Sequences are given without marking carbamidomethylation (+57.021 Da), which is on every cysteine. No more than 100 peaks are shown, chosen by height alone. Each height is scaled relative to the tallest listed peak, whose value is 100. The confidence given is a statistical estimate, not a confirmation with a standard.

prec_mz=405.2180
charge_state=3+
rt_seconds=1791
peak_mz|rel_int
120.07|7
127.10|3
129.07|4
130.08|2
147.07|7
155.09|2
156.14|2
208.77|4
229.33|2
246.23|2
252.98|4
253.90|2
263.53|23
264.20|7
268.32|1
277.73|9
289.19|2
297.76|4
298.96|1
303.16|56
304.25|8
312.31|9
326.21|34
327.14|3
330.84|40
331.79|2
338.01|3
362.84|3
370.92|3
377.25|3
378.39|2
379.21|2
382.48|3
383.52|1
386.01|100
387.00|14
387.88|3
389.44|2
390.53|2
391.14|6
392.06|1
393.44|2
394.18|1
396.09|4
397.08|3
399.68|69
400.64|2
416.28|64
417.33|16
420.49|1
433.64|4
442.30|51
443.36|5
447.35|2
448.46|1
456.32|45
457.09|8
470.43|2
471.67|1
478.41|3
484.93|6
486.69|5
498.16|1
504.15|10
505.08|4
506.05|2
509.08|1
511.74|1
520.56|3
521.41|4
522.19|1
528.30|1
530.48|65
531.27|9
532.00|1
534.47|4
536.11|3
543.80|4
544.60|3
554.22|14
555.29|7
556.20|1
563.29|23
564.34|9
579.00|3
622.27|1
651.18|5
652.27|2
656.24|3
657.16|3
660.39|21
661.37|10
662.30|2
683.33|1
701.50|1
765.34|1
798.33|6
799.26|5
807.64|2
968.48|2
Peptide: GPDHFPFLGVK
Estimated probability: 99%
Modified residues: none
Formula: C59H84N14O14
Theoretical neutral mass: 1212.6291 Da
Error: +2.5 ppm
Cleavages seen: 7 of 10
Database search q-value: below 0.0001
Observed mass: 1212.632 Da
Order taken from the database: G1-P2, D3-F5
Fragment annotation:
m/z 147.07: y_1
m/z 246.23: y_2
m/z 303.16: y_3
m/z 416.28: y_4
m/z 563.29: y_5
m/z 660.39: y_6
m/z 330.84: y_6++
m/z 530.48: y_9++
m/z 155.09: b_2
m/z 554.22: b_5
m/z 277.73: b_5++
m/z 651.18: b_6
m/z 326.21: b_6++
m/z 798.33: b_7
m/z 399.68: b_7++
m/z 456.32: b_8++
m/z 968.48: b_9
m/z 129.07: y_1-H2O
m/z 127.10: a_2
m/z 120.07: F immonium
m/z 417.33: y_4 isotope
m/z 564.34: y_5 isotope
m/z 652.27: b_6 isotope
m/z 661.37: y_6 isotope

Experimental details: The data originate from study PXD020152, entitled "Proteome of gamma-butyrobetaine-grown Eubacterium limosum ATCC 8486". Species: Eubacterium limosum. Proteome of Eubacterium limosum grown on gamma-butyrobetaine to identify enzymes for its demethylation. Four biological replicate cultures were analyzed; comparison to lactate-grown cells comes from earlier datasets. Recorded for this sample: strain: ATCC 8486; genome: CP019962.1; material: cells; treatment: gamma-butyrobetaine as growth substrate; dose: 50 mM; medium: defined anaerobic low salt medium. enzyme=trypsin. Note that the instrument was Orbitrap Fusion. Fragment masses are of low resolution, good to about 0.5 m/z.